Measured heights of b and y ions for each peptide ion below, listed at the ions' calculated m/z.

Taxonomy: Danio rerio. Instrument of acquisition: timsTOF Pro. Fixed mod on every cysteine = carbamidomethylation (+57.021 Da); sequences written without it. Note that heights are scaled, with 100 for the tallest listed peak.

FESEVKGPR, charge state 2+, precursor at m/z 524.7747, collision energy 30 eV
```
272.172[12%] [y_2]
277.118[32%] [b_2]
329.193[100%] [y_3]
364.150[23%] [b_3]
457.288[83%] [y_4]
493.193[31%] [b_4]
556.357[38%] [y_5]
592.261[9%] [b_5]
685.399[18%] [y_6]
720.356[11%] [b_6]
772.431[39%] [y_7]
777.378[12%] [b_7]
901.474[21%] [y_8]
```

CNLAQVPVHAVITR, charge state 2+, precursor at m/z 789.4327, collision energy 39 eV
```
275.081[43%] [b_2]
388.165[58%] [b_3]
389.251[34%] [y_3]
459.202[90%] [b_4]
488.319[28%] [y_4]
559.356[49%] [y_5]
587.261[11%] [b_5]
686.329[49%] [b_6]
696.415[31%] [y_6]
783.382[10%] [b_7]
795.484[42%] [y_7]
882.450[15%] [b_8]
892.536[100%] [y_8]
991.605[53%] [y_9]
1019.509[10%] [b_9]
1090.546[44%] [b_10]
1119.663[13%] [y_10]
1190.700[17%] [y_11]
1303.784[22%] [y_12]
```

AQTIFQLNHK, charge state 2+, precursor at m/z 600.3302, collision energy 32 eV
```
200.103[19%] [b_2]
284.172[21%] [y_2]
301.151[83%] [b_3]
398.215[70%] [y_3]
414.235[75%] [b_4]
511.299[67%] [y_4]
639.357[44%] [y_5]
689.362[36%] [b_6]
786.426[81%] [y_6]
899.510[100%] [y_7]
916.489[54%] [b_8]
1000.557[60%] [y_8]
```